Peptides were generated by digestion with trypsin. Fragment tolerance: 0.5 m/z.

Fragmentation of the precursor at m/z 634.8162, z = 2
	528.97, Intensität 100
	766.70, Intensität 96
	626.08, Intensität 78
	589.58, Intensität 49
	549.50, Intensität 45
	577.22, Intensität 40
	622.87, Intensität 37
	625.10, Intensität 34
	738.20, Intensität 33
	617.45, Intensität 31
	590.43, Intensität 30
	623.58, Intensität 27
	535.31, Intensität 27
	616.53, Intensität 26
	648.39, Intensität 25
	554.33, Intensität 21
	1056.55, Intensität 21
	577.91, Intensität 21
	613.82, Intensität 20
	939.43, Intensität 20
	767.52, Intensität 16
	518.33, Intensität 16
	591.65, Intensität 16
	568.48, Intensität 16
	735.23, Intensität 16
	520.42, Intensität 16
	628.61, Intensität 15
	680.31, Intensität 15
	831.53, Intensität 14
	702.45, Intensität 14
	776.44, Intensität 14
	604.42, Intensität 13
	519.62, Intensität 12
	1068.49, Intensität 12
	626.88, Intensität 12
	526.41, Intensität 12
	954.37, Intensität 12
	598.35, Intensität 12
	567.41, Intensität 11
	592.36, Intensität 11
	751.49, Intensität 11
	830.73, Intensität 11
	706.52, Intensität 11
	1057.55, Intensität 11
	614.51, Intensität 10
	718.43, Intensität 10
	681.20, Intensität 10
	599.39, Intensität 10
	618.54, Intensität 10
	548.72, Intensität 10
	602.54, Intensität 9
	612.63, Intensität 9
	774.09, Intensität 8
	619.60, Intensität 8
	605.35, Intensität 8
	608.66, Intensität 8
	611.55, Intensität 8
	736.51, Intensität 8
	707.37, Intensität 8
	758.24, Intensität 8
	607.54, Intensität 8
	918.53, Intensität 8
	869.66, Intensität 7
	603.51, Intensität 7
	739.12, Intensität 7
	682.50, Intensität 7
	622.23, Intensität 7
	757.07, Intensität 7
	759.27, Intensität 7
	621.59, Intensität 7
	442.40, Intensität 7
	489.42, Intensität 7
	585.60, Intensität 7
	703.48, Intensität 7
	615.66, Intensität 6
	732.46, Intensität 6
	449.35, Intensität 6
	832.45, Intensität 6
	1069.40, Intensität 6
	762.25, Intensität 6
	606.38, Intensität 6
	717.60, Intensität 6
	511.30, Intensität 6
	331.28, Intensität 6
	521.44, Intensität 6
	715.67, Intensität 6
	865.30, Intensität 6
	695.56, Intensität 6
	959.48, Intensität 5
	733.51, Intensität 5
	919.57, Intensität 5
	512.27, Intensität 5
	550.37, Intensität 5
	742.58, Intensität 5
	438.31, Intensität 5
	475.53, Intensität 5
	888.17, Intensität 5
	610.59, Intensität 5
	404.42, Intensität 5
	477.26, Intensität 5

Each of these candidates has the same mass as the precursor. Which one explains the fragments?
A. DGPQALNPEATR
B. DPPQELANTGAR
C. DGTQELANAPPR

Candidate B. b and y ions that find a matching peak: 2 for A, 14 for B and 6 for C.

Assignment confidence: 0.99
Annotation: 404.42 y4, 518.33 y5, 589.58 y6, 702.45 y7, 831.53 y8, 959.48 y9, 1056.55 y10, 528.97 y10++, 577.22 y11++, 438.31 b4, 567.41 b5, 680.31 b6, 751.49 b7, 865.30 b8, 626.08 prec-H2O++, 703.48 y7 M+1, 832.45 y8 M+1, 1057.55 y10 M+1